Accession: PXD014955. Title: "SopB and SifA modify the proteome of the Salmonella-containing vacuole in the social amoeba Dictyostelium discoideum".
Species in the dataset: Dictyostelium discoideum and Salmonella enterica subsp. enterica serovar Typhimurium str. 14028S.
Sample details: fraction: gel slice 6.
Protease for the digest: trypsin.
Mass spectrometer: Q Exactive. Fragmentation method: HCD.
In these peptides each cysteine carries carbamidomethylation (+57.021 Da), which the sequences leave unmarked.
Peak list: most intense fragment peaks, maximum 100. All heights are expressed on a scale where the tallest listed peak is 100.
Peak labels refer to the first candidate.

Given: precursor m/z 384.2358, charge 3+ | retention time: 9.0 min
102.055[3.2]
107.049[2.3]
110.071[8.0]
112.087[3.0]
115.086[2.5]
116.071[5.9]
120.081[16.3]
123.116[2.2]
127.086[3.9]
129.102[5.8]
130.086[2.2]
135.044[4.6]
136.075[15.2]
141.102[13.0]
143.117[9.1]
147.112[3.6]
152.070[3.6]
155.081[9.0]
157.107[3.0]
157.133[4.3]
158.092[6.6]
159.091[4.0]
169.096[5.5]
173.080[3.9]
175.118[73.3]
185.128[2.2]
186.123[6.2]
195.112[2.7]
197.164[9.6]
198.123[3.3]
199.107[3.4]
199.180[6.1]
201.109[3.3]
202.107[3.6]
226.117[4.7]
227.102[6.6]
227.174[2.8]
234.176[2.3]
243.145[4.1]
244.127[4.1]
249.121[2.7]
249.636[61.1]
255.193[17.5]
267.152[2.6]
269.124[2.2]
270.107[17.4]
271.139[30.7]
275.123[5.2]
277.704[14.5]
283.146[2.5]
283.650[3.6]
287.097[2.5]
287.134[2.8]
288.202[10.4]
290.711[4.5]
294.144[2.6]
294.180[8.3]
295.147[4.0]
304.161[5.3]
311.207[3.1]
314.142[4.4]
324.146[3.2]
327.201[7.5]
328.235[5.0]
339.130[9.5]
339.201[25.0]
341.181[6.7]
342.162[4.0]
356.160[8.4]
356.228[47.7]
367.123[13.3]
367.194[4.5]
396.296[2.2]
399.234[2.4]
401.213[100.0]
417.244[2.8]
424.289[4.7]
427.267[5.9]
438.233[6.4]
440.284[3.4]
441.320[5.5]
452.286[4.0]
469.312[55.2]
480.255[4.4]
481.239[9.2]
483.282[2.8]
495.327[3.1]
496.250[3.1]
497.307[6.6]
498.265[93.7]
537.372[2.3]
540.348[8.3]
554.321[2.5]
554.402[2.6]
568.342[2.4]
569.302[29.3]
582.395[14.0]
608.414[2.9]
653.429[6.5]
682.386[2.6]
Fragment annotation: 401.213 is y3 | 498.265 is y4 | 175.118 is y1 | 249.636 is y4++ | 469.312 is b4 | 356.228 is internal NIK | 481.239 is y4-NH3 | 540.348 is b5 | 227.102 is internal PE | 158.092 is y1-NH3 | 653.429 is b6 | 427.267 is internal NIKA | 441.320 is a4 | 304.161 is y2 | 480.255 is y4-H2O | 157.133 is internal AL-CO | 452.286 is b4-NH3 | 199.107 is internal PE-CO | 201.109 is y3++ | 102.055 is Imm-E | 157.107 is y1-H2O | 112.087 is Imm-R-NH3 | 287.134 is y2-NH3 | 195.112 is internal PP | 682.386 is y6 | 185.128 is internal AL
Suggested sequence: LNIKALPPER
Posterior probability: 0.45
Alternatives: LNIKALPEPR, 0.25; anything else, 0.30
The peaks leave doubt about the order of one residue pair.
Precursor neutral mass: 1149.686 Da